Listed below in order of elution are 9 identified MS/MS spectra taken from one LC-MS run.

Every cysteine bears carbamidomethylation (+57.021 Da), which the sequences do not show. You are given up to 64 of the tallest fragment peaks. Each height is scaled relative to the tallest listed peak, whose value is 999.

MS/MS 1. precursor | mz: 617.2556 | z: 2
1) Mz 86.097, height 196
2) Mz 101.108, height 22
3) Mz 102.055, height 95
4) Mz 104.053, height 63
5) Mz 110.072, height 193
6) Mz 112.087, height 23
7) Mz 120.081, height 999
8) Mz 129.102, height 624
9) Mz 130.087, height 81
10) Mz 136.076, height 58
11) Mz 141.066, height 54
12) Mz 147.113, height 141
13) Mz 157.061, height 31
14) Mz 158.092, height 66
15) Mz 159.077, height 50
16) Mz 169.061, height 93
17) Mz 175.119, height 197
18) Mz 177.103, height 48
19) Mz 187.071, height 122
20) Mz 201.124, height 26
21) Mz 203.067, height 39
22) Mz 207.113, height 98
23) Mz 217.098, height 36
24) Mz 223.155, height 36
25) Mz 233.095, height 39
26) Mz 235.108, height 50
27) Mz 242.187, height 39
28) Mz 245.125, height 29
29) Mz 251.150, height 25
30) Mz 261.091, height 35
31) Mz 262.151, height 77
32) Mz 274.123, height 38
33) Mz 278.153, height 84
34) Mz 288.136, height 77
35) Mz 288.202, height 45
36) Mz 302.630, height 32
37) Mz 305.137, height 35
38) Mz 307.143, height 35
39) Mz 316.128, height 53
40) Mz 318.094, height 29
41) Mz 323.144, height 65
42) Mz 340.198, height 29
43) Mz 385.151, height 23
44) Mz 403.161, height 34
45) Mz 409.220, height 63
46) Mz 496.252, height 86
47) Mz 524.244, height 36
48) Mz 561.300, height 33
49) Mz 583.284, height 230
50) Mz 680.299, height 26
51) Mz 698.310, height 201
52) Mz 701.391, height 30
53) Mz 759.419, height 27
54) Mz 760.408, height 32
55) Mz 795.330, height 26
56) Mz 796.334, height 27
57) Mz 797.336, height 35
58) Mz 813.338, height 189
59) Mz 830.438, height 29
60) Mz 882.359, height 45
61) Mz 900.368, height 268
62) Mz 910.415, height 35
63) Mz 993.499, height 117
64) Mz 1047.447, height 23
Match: EGFSDDSSFSR
Chance of being right: 0.99
Runners-up: none
Matched intensity: 56%
Order taken from the database: E1-G2
Annotated peaks: imm F at 120.081, y8+ at 900.368, y5+ at 583.284, y6+ at 698.310, y1+ at 175.119, y7+ at 813.338, b2+ at 187.071, internal FS-CO at 207.113, a1+ at 102.055, b2-H2O+ at 169.061, y4+ at 496.252, y2+ at 262.151, y1-NH3+ at 158.092, y3+ at 409.220, b3-H2O+ at 316.128, a2+ at 159.077, internal FS at 235.108, y8-H2O+ at 882.359, internal SD at 203.067, internal FS-H2O at 217.098, b4-H2O+ at 403.161, internal SDD at 318.094, y2-NH3+ at 245.125, y6-H2O+ at 680.299, y7-H2O+ at 795.330, imm R-NH3 at 112.087, y9+ at 1047.447

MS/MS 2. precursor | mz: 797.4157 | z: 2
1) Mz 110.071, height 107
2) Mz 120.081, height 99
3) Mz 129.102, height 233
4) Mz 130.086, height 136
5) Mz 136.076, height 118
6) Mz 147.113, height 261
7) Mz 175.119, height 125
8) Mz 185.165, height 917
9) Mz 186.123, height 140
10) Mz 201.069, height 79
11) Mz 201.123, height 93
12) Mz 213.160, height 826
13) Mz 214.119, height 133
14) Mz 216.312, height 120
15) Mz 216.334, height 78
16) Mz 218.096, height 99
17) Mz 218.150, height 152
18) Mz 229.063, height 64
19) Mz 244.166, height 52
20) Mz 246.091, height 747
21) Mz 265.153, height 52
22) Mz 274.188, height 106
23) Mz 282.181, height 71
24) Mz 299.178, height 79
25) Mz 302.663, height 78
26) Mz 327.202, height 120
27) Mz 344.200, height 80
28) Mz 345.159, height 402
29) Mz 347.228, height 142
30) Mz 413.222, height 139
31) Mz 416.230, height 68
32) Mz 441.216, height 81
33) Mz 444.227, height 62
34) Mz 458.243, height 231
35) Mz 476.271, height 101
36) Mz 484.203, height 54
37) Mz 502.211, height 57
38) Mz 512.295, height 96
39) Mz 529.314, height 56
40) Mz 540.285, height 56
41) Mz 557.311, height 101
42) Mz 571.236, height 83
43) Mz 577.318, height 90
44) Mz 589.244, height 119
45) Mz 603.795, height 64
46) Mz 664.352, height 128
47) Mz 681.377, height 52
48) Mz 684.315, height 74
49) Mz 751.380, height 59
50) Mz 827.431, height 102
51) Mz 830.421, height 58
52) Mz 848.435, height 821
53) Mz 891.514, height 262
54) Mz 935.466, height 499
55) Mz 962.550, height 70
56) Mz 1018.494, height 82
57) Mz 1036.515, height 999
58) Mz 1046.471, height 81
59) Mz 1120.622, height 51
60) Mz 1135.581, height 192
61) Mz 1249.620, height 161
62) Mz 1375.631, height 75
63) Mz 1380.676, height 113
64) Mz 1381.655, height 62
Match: LVMNVTSPSSTESIK selected as M+1
Chance of being right: 0.90
Runners-up: none
Matched intensity: 74%
Order taken from the database: L1-V2, S13-I14
Annotated peaks: y10+ at 1036.515, a2+ at 185.165, b2+ at 213.160, y8+ at 848.435, internal MN at 246.091, y9+ at 935.466, internal VMN at 345.159, y1+ at 147.113, y1-H2O+ at 129.102, b4+ at 458.243, y11+ at 1135.581, y12+ at 1249.620, y3+ at 347.228, internal NV-CO at 186.123, y1-NH3+ at 130.086, internal NV at 214.119, y6+ at 664.352, internal PSSTES at 589.244, y13+ at 1380.676, y4+ at 476.271, b5+ at 557.311, internal MN-CO at 218.096, internal VT at 201.123, y5+ at 577.318, y10-H2O+ at 1018.494, b4-NH3+ at 441.216, b3+ at 344.200, internal VMNV at 444.227, y7+ at 751.380, y8-H2O+ at 830.421, internal PSSTE at 502.211, b5-NH3+ at 540.285, a5+ at 529.314

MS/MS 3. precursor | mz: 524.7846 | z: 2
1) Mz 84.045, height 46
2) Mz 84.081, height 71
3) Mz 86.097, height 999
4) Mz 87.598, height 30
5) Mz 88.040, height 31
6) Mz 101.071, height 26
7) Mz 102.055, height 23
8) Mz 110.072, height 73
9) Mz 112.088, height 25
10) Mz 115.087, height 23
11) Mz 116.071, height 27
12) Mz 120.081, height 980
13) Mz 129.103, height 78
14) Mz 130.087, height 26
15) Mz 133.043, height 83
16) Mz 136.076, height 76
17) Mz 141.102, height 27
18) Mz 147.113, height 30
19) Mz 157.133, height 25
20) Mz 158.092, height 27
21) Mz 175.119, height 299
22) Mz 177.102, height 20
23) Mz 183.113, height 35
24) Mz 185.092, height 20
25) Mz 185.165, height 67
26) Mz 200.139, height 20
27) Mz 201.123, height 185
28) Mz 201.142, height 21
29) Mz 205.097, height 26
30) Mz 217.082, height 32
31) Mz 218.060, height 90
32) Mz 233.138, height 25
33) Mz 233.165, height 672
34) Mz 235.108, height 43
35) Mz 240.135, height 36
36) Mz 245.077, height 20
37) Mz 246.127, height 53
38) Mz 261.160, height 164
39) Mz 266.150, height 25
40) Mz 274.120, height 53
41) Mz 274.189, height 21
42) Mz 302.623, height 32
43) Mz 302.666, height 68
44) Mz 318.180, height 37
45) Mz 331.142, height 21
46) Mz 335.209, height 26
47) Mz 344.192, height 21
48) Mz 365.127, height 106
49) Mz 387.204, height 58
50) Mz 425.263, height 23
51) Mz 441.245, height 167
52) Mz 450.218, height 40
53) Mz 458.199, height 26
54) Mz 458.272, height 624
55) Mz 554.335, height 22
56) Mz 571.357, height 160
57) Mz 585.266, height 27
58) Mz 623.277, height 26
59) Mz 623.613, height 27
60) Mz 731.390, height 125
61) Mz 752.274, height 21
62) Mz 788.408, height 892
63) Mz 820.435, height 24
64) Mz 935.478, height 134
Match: LFGCIPSVR
Chance of being right: 0.99
Runners-up: none
Matched intensity: 79%
Order taken from the database: P6-S7
Annotated peaks: imm L/I at 86.097, imm F at 120.081, y7+ at 788.408, a2+ at 233.165, y4+ at 458.272, y1+ at 175.119, y4-NH3+ at 441.245, b2+ at 261.160, y5+ at 571.357, y8+ at 935.478, y6+ at 731.390, internal FGC at 365.127, internal GC at 218.060, imm C(cam) at 133.043, internal CI-CO at 246.127, internal CI at 274.120, b3+ at 318.180, y1-NH3+ at 158.092, internal FG at 205.097, imm R-NH3 at 112.088, y5-NH3+ at 554.335, internal GCI at 331.142, y2+ at 274.189, y3-NH3+ at 344.192, internal PS at 185.092, internal FG-CO at 177.102

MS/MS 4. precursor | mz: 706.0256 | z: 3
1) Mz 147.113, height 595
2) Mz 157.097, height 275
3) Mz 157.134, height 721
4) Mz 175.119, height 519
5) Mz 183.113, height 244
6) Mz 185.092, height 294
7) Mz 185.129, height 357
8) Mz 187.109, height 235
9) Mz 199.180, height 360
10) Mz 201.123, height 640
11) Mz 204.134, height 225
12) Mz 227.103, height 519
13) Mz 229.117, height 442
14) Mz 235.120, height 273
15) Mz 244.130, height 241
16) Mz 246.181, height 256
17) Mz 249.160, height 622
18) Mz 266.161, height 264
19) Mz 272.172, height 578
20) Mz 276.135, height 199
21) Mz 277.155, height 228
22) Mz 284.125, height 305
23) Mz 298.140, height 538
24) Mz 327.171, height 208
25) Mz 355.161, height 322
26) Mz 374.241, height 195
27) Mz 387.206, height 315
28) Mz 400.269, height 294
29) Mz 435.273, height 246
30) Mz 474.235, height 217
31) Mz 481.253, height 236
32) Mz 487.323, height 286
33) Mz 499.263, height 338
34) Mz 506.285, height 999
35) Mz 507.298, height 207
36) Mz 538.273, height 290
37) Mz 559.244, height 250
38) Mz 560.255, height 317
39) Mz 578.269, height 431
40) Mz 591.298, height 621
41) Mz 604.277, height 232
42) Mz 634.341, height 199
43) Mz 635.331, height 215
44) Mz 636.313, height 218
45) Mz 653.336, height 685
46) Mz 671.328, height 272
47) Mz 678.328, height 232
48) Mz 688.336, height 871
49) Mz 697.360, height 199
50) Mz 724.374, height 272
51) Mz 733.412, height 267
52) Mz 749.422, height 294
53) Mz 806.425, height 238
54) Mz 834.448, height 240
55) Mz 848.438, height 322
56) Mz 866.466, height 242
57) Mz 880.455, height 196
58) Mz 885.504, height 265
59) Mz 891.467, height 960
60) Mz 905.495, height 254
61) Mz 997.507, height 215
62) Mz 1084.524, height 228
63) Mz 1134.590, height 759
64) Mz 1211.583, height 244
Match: KLQYCLVSEFDVQPHPR
Chance of being right: 0.99
Runners-up: none
Matched intensity: 16%
Order taken from the database: K1-L6, S8-F10, P14-H15
Annotated peaks: y4+ at 506.285, y2+ at 272.172, y1+ at 175.119, y7+ at 848.438, y6+ at 733.412, b7+ at 905.495, y10+ at 1211.583, b6+ at 806.425, y5+ at 634.341

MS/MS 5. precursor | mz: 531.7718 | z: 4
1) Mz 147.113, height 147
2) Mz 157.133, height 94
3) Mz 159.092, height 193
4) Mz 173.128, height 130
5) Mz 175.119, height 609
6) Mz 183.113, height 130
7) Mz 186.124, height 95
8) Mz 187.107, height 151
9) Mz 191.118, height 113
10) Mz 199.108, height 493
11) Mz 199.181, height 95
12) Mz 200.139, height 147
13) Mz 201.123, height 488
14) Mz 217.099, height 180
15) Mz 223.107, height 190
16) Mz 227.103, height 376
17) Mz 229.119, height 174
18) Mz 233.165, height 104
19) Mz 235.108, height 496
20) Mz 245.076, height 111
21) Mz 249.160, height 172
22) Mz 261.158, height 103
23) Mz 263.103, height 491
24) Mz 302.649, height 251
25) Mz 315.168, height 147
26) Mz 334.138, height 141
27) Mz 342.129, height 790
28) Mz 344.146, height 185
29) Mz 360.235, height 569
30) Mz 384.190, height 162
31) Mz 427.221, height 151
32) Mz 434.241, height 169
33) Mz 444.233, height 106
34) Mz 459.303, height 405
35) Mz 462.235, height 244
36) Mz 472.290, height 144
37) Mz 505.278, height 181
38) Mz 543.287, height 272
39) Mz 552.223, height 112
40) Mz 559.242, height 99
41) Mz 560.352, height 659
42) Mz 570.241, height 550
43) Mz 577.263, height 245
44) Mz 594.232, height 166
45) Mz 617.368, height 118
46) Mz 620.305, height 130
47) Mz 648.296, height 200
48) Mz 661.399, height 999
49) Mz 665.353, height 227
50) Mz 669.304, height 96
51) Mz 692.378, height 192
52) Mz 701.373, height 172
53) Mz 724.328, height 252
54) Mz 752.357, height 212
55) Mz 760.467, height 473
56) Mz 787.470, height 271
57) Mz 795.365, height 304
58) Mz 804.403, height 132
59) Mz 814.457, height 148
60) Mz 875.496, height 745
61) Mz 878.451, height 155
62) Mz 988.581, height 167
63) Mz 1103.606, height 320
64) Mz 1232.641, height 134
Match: FDAKDFAPEDIDVTTVGKR
Chance of being right: 0.99
Runners-up: none
Matched intensity: 71%
Order taken from the database: F1-D2, G17-K18
Annotated peaks: y6+ at 661.399, internal PED at 342.129, y8+ at 875.496, y5+ at 560.352, y1+ at 175.119, y3+ at 360.235, internal PEDID at 570.241, a2+ at 235.108, internal PE-CO at 199.108, b2+ at 263.103, internal VT at 201.123, y7+ at 760.467, y4+ at 459.303, internal PE at 227.103, y10+ at 1103.606, b7+ at 795.365, b6+ at 724.328, b5+ at 577.263, b4+ at 462.235, y12++ at 665.353, b4-NH3++ at 223.107, internal DID at 344.146, internal DI at 229.119, a4+ at 434.241, y9+ at 988.581, internal DAK at 315.168, internal AK at 200.139, b3+ at 334.138, y11+ at 1232.641, internal VT-CO at 173.128, internal VT-H2O at 183.113, internal ED at 245.076, internal GK at 186.124

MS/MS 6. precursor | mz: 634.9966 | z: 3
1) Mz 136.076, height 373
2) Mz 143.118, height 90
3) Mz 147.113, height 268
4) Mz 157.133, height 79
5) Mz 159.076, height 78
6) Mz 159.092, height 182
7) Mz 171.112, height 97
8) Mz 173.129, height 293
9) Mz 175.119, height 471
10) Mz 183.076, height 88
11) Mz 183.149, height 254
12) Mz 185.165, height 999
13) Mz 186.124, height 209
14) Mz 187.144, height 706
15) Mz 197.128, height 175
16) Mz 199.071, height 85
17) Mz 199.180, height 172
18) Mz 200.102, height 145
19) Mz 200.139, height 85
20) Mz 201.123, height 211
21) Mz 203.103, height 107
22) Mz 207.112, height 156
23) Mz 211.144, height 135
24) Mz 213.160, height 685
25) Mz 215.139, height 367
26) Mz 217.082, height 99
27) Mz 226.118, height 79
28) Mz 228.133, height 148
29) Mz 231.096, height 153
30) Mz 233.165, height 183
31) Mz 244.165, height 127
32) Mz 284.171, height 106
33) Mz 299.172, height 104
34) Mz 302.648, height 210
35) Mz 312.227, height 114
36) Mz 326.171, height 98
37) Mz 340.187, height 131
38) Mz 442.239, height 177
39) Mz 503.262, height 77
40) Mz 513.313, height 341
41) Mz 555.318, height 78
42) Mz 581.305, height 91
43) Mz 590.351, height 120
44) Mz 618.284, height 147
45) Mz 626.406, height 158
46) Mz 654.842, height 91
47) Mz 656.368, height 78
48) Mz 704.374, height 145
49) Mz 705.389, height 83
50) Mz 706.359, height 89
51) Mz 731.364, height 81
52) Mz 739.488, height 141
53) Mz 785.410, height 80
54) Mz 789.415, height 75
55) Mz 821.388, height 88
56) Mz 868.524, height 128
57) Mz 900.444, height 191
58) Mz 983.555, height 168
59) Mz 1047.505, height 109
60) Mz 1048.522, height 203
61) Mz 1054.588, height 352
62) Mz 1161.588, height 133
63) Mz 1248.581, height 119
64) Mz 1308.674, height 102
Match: VIVLTESNFDETISAHK
Chance of being right: 0.99
Runners-up: none
Matched intensity: 26%
Order taken from the database: V1-I2, L4-E6, S7-N8, S14-A15
Annotated peaks: a2+ at 185.165, b2+ at 213.160, y1+ at 147.113, y8+ at 900.444, y4+ at 442.239, y11+ at 1248.581, b3+ at 312.227, y9+ at 1047.505, y2+ at 284.171, y7+ at 785.410, y5+ at 555.318, y6+ at 656.368

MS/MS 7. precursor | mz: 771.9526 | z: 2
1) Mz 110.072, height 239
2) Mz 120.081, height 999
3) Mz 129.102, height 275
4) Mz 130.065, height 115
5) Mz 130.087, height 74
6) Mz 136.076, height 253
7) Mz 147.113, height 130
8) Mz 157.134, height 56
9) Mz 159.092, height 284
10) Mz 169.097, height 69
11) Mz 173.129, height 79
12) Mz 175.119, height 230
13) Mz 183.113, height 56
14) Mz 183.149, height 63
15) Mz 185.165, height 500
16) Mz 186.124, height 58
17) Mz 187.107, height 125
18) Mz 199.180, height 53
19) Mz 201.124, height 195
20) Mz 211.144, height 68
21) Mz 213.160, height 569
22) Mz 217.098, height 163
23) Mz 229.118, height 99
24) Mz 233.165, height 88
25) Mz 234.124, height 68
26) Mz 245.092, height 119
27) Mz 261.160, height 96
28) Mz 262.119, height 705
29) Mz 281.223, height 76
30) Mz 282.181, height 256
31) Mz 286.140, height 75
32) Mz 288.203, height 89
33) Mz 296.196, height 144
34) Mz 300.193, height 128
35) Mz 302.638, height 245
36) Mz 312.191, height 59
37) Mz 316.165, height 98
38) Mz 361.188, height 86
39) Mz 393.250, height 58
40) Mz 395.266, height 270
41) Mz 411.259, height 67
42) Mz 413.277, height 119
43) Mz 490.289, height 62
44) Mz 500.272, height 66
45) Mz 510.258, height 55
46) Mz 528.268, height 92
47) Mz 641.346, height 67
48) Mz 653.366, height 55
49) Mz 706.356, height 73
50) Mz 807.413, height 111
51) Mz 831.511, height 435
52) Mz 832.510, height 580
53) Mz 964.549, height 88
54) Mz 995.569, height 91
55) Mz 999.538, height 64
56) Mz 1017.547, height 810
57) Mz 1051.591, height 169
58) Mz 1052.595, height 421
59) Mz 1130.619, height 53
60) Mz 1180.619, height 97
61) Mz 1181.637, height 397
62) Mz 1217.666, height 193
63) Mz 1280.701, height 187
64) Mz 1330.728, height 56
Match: VLISLPLTSELTEK
Chance of being right: 0.99
Runners-up: none
Matched intensity: 31%
Order taken from the database: V1-L2, P6-L7, S9-E10, L11-E13
Annotated peaks: y9+ at 1017.547, b2+ at 213.160, a2+ at 185.165, y1-H2O+ at 129.102, b4-H2O+ at 395.266, y11+ at 1217.666, y1+ at 147.113, b4+ at 413.277, y7+ at 807.413, internal PLTSE at 528.268, y1-NH3+ at 130.087, y6+ at 706.356, internal PLTSEL at 641.346, internal ISLP at 411.259, y9-H2O++ at 500.272, y9-H2O+ at 999.538, y4+ at 490.289, internal PLT at 312.191, y12+ at 1330.728, y10+ at 1130.619

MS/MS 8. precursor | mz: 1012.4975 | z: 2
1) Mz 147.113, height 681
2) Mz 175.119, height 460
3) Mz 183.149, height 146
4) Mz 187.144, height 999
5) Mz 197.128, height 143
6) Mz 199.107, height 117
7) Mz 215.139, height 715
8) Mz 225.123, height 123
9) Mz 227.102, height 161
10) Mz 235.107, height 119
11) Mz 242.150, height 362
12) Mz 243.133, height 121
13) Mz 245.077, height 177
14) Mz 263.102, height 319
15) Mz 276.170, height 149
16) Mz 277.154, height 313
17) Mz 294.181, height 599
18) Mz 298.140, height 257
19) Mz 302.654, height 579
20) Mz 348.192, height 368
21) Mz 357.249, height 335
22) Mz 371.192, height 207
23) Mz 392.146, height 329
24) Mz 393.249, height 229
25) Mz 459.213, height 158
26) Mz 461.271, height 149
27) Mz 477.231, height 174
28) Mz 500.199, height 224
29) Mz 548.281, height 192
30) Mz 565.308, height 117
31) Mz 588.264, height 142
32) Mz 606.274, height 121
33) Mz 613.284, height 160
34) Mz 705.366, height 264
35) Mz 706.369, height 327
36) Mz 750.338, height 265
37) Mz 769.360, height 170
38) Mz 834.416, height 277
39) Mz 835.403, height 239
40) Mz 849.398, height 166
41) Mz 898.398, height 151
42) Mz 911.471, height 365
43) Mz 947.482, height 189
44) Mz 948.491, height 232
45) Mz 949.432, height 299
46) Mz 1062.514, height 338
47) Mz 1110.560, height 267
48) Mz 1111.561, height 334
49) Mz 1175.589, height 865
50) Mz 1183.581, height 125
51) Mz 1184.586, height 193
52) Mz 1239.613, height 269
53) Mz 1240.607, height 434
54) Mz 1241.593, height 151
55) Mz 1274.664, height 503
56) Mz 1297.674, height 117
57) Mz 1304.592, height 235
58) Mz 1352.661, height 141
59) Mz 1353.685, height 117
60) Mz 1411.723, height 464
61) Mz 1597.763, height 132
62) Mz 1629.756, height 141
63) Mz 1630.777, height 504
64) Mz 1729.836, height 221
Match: SDPEALHVLLNCWSNLR
Chance of being right: 0.90
Runners-up: none
Matched intensity: 29%
Order taken from the database: S1-D2, P3-A5, C12-L16
Annotated peaks: y9+ at 1175.589, y10+ at 1274.664, y11+ at 1411.723, y1+ at 175.119, y15++ at 911.471, y8+ at 1062.514, y11++ at 706.369, y7+ at 949.432, b7+ at 750.338, internal PEA at 298.140, y6+ at 835.403, b5+ at 500.199, internal PEALH at 548.281, b8+ at 849.398, b6+ at 613.284

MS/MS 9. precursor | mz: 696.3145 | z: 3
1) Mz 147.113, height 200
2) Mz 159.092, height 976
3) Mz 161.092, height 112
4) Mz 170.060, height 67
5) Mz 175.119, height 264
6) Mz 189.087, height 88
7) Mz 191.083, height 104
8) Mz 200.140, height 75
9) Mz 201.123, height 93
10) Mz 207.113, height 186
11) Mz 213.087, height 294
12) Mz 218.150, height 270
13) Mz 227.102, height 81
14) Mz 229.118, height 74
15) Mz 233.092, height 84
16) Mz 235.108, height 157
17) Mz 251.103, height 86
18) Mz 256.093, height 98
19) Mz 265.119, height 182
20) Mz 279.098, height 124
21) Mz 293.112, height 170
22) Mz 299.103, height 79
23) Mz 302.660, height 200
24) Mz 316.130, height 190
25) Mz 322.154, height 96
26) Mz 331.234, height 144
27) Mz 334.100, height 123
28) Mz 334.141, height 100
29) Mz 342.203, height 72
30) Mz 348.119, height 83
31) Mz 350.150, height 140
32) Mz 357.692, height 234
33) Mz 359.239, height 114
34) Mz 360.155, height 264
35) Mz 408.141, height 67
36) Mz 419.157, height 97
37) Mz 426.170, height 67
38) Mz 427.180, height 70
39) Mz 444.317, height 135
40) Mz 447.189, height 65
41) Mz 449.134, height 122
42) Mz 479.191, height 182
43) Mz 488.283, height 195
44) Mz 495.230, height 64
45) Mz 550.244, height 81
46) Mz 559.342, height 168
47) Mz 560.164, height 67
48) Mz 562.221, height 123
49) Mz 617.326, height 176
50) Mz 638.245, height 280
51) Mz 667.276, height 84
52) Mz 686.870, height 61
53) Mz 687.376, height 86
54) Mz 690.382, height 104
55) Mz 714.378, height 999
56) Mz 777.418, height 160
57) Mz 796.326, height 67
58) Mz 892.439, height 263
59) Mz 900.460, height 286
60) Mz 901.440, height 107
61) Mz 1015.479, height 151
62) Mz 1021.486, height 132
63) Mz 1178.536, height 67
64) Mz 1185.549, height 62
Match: YDSALPDFYDWPEEAIR
Chance of being right: 0.90
Runners-up: none
Matched intensity: 45%
Order taken from the database: Y1-D2, S3-L5, P6-F8, A15-I16
Annotated peaks: y6+ at 714.378, imm W at 159.092, y7+ at 900.460, internal PDFYD at 638.245, y1+ at 175.119, internal PDF at 360.155, y6++ at 357.692, y4+ at 488.283, y5+ at 617.326, y8+ at 1015.479, b2+ at 279.098, y3+ at 359.239, b4-H2O+ at 419.157, a2+ at 251.103, b3-H2O+ at 348.119, b5+ at 550.244, internal PEEA at 427.180, y9+ at 1178.536
Looks chimeric with: STYWEYAYEDSMDLIAK, 3+, precursor 695.64. Ions: y1+ at 147.113, b2+ at 189.087, y2+ at 218.150, y3+ at 331.234, y4+ at 444.317, y5+ at 559.342, b5+ at 667.276, y6+ at 690.382, y7+ at 777.418, y8+ at 892.439, y9+ at 1021.486

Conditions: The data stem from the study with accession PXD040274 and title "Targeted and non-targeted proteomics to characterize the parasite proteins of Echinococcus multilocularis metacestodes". The biological source of the sample is Echinococcus multilocularis. Conditions of this sample: material: metacestode vesicle tissue; method: nanoLC C18, Q Exactive, data-dependent label-free. Protease used: trypsin. MS/MS fragmentation: HCD.